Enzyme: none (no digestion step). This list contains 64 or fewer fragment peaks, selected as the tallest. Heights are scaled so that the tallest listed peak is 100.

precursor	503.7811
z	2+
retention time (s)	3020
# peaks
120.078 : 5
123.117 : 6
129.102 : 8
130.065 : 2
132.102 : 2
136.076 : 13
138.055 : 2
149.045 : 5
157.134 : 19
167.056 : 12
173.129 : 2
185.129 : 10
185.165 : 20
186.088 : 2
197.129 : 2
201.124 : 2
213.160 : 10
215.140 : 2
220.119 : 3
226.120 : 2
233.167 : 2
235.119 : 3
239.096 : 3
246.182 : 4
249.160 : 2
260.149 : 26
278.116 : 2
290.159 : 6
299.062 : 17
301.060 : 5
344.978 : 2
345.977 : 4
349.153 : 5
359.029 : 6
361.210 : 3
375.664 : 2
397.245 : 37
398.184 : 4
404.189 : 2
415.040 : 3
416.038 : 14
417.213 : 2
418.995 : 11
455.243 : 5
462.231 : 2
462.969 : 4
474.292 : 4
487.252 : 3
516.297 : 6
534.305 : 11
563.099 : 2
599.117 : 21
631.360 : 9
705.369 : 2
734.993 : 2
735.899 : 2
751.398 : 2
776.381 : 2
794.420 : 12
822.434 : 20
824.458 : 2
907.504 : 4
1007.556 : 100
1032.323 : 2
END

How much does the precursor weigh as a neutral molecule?
The m/z less the proton mass (1.00728), all multiplied by 2, is 1005.548 Da.

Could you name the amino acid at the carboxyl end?
The residue is alanine (A).

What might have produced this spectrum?
VLYPHPPLA
Conf.: confident
Lower-ranked matches: none close

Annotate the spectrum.
397.25 is y4, 534.31 is y5, 631.36 is y6, 794.42 is y7, 907.50 is y8, 213.16 is b2, 185.13 is y2-H2O, 185.17 is a2, 398.18 is YPH internal, 136.08 is Imm-Y

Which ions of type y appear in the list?
y4, y5, y6, y7 and y8.

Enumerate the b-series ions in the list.
b2.

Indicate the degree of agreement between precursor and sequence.
The error is -17.0 ppm relative to the theoretical m/z of 503.7897.

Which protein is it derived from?
Dystrophia myotonica WD repeat-containing protein (DMWD, Q09019), residues 449 to 457.